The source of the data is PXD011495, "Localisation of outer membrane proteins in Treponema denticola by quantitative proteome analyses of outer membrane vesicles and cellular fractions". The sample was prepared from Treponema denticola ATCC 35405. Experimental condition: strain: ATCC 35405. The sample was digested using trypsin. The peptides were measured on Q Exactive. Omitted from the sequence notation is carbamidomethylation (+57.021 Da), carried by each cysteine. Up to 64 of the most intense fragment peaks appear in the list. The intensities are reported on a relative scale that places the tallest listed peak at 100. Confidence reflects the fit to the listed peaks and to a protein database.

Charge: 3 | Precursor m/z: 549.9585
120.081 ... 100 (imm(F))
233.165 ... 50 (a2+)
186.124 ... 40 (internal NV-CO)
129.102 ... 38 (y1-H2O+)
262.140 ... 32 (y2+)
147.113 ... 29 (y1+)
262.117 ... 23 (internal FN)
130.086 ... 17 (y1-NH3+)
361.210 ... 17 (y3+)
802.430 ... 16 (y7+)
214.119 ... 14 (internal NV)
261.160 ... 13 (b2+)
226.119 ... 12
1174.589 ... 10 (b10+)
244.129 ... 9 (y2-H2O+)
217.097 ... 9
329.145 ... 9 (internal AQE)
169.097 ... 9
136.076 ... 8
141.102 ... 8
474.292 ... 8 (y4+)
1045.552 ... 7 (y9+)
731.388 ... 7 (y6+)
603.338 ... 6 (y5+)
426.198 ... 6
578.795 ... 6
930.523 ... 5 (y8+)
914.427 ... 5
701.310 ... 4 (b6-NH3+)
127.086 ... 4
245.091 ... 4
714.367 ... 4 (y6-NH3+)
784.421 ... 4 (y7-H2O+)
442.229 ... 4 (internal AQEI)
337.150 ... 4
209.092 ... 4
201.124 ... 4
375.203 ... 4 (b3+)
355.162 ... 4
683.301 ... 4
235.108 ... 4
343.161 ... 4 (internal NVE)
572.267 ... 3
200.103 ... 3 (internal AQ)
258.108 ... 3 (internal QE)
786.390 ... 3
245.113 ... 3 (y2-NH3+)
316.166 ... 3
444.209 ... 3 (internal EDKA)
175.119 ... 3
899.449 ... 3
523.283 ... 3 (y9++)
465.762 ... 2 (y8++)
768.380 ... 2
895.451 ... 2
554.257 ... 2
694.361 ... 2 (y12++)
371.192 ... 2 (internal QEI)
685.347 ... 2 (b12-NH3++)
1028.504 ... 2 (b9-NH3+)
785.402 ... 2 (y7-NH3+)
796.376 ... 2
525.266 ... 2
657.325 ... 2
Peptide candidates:
  IFNVEDKAQEIVDK (very high, 99%)
Modified residues: none | Calculated mass: 1646.8516 Da | Explained intensity: 81% | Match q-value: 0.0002